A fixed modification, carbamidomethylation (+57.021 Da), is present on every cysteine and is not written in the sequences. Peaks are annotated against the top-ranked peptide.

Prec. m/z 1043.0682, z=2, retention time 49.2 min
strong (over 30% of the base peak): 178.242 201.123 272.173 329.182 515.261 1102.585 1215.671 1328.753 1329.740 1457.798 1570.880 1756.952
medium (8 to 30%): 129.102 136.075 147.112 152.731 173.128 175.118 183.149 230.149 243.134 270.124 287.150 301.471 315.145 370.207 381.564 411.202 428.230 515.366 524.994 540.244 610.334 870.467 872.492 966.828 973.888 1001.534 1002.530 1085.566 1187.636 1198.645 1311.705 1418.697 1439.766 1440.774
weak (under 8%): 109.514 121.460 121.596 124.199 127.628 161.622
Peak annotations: 147.112 (y1), 515.366 (y4), 872.492 (y7), 1001.534 (y8), 1102.585 (y9), 1215.671 (y10), 1328.753 (y11), 1457.798 (y12), 1570.880 (y13), 1756.952 (y14), 201.123 (b2), 329.182 (b3), 515.261 (b4), 870.467 (b7), 129.102 (y1-H2O), 1085.566 (y9-NH3), 1198.645 (y10-NH3), 1440.774 (y12-NH3), 610.334 (b5-H2O), 173.128 (a2), 243.134 (int. IE), 287.150 (int. QW-CO), 315.145 (int. QW), 428.230 (int. IQW), 1002.530 (y8 iso1)
Ranked matches:
#1 SIQWIELITENNEVLRK (99%)
Mods: none
Elemental formula: C93H153N25O29
Monoisotopic mass: 2084.1266 Da
Mass error: -2.3 ppm
Matched intensity: 71%
Cleavages seen: 11 of 16
Stretches of unproven order: S1-I2, N11-E13, V14-R16

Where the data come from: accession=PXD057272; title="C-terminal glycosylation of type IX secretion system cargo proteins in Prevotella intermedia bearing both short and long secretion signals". Organism: Prevotella intermedia ATCC 25611 = DSM 20706. Sample details: strain: ATCC 25611; medium: brain-heart infusion and tryptic soy broth with hemin, vitamin K and cysteine; time: 24 h growth. Cleaved with trypsin. Measured on Orbitrap Fusion Lumos.